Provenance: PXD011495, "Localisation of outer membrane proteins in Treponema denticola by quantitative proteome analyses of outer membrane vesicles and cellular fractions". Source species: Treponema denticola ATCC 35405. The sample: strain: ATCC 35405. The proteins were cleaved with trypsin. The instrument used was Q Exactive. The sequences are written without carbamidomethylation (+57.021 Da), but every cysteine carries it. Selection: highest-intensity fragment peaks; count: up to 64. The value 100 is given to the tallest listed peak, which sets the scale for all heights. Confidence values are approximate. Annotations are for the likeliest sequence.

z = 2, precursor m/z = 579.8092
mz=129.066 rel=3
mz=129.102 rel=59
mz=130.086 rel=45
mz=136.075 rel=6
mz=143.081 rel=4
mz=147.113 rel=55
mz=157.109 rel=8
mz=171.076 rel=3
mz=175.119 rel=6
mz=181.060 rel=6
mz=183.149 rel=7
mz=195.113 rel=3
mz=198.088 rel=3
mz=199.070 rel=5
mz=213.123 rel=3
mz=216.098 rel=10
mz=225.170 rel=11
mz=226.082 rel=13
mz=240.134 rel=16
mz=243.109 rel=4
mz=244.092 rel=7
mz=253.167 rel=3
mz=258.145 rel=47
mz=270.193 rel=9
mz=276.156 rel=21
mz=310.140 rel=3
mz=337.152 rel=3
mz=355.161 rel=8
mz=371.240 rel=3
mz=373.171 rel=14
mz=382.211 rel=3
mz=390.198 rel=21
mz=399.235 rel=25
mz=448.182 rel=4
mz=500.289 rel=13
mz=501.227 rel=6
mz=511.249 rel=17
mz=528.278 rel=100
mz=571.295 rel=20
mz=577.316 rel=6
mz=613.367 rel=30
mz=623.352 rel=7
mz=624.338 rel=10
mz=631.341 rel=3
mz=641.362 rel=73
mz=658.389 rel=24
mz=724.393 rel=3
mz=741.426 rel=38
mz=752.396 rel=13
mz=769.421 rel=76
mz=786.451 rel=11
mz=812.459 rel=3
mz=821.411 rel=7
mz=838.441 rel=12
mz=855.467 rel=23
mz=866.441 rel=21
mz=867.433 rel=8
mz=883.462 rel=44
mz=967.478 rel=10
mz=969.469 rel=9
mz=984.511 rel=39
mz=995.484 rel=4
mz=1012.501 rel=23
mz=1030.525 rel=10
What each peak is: 147.11 y1, 276.16 y2, 390.20 y3, 631.34 y5, 270.19 b2, 399.24 b3, 528.28 b4, 641.36 b5, 769.42 b6, 883.46 b7, 1012.50 b8, 129.10 y1-H2O, 130.09 y1-NH3, 258.15 y2-H2O, 373.17 y3-NH3, 501.23 y4-NH3, 253.17 b2-NH3, 382.21 b3-NH3, 511.25 b4-NH3, 623.35 b5-H2O, 624.34 b5-NH3, 752.40 b6-NH3, 866.44 b7-NH3, 995.48 b8-NH3, 371.24 a3, 613.37 a5, 741.43 a6, 855.47 a7, 984.51 a8, 571.30 p-NH3++, 216.10 int. NE-CO, 226.08 int. NE-H2O, 243.11 int. QN, 244.09 int. NE
Match: RIEELQNEK
Confidence: confident
Modified residues: none
Elemental formula: C48H83N15O18
Monoisotopic mass: 1157.6041 Da
Mass error: -0.2 ppm
Explained intensity: 80%
Bond coverage: 7 of 8
From protein: Lipoprotein (TDE_0753, Q73PP4)
Species: Treponema denticola
Measured neutral mass: 1157.604 Da
Residues the ladder does not order: R1-I2